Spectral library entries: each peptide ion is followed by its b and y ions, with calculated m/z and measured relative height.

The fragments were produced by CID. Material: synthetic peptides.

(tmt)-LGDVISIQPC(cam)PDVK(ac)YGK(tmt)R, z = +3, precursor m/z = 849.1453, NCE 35
[
295.203/1 [y(3)(2+)]
343.254/6 [b(1)]
376.734/13 [y(4)(2+)]
400.276/5 [b(2)]
461.787/3 [y(5)(2+)]
511.321/44 [y(6)(2+)]
515.303/57 [b(3)]
532.377/3 [y(2)]
568.835/2 [y(7)(2+)]
589.398/6 [y(3)]
614.371/27 [b(4)]
617.361/22 [y(8)(2+)]
697.377/6 [y(9)(2+)]
727.455/32 [b(5)]
745.903/100 [y(10)(2+)]
752.462/10 [y(4)]
809.932/21 [y(11)(2+)]
814.487/29 [b(6)]
866.474/8 [y(12)(2+)]
897.487/3 [b(14)(2+)]
909.990/31 [y(13)(2+)]
922.567/9 [y(5)]
927.571/20 [b(7)]
966.532/21 [y(14)(2+)]
979.019/3 [b(15)(2+)]
1007.529/10 [b(16)(2+)]
1016.067/66 [y(15)(2+)]
1021.636/17 [y(6)]
1055.630/47 [b(8)]
1073.580/9 [y(16)(2+)]
1102.091/16 [y(17)(2+)]
1136.662/6 [y(7)]
1152.683/1 [b(9)]
1186.158/15 [b(17)(2+)]
1233.715/23 [y(8)]
1312.713/5 [b(10)]
1393.746/2 [y(9)]
1409.766/2 [b(11)]
1490.799/29 [y(10)]
1524.793/12 [b(12)]
]

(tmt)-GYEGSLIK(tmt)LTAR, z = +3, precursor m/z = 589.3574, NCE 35
[
175.119/12 [y(1)]
230.648/34 [y(4)(2+)]
246.156/5 [y(2)]
287.192/8 [b(1)]
347.204/7 [y(3)]
409.276/10 [y(5)(2+)]
450.255/13 [b(2)]
460.288/13 [y(4)]
465.819/11 [y(6)(2+)]
522.361/8 [y(7)(2+)]
565.877/7 [y(8)(2+)]
579.298/42 [b(3)]
594.387/27 [y(9)(2+)]
636.319/12 [b(4)]
653.892/94 [b(8)(2+)]
658.909/25 [y(10)(2+)]
710.434/71 [b(9)(2+)]
723.351/31 [b(5)]
740.440/18 [y(11)(2+)]
760.958/59 [b(10)(2+)]
796.477/100 [b(11)(2+)]
817.546/15 [y(5)]
836.435/34 [b(6)]
930.630/8 [y(6)]
949.519/11 [b(7)]
1043.714/2 [y(7)]
1187.767/4 [y(9)]
]

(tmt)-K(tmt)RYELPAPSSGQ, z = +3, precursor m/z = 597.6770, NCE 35
[
204.098/2 [y(2)]
291.130/3 [y(3)]
475.215/20 [y(5)]
518.321/9 [b(4)(2+)]
574.863/17 [b(5)(2+)]
623.390/4 [b(6)(2+)]
643.305/4 [y(7)]
658.908/100 [b(7)(2+)]
750.951/33 [b(9)(2+)]
756.389/2 [y(8)]
794.467/36 [b(10)(2+)]
822.977/63 [b(11)(2+)]
]

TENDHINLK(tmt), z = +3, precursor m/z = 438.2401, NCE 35
[
231.098/22 [b(2)]
245.184/2 [y(2)(2+)]
302.205/2 [y(3)(2+)]
345.140/2 [b(3)]
355.659/5 [b(6)(2+)]
358.747/4 [y(4)(2+)]
376.276/24 [y(1)]
412.680/10 [b(7)(2+)]
427.276/13 [y(5)(2+)]
460.167/5 [b(4)]
469.222/5 [b(8)(2+)]
484.790/5 [y(6)(2+)]
489.360/9 [y(2)]
541.811/100 [y(7)(2+)]
597.226/7 [b(5)]
603.403/9 [y(3)]
606.333/15 [y(8)(2+)]
710.310/3 [b(6)]
716.487/2 [y(4)]
824.353/2 [b(7)]
]

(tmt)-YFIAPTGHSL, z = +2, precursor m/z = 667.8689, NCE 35
[
356.193/4 [y(3)]
393.234/6 [b(1)]
413.214/3 [y(4)]
514.262/3 [y(5)]
540.302/6 [b(2)]
558.806/79 [b(8)(2+)]
602.322/100 [b(9)(2+)]
611.315/52 [y(6)]
653.386/19 [b(3)]
682.352/8 [y(7)]
724.423/59 [b(4)]
795.436/2 [y(8)]
821.476/2 [b(5)]
922.524/14 [b(6)]
942.504/4 [y(9)]
979.545/35 [b(7)]
1116.604/2 [b(8)]
]

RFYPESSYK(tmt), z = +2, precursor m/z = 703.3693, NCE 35
[
304.177/7 [b(2)]
376.276/37 [y(1)]
390.687/2 [b(6)(2+)]
421.727/1 [y(5)(2+)]
434.203/2 [b(7)(2+)]
467.240/16 [b(3)]
470.253/9 [y(6)(2+)]
515.735/2 [b(8)(2+)]
539.339/26 [y(2)]
551.785/12 [y(7)(2+)]
564.293/3 [b(4)]
625.319/11 [y(8)(2+)]
626.371/28 [y(3)]
693.336/36 [b(5)]
713.403/70 [y(4)]
780.367/8 [b(6)]
842.446/8 [y(5)]
867.400/11 [b(7)]
939.498/82 [y(6)]
1030.463/13 [b(8)]
1102.562/28 [y(7)]
1249.630/100 [y(8)]
]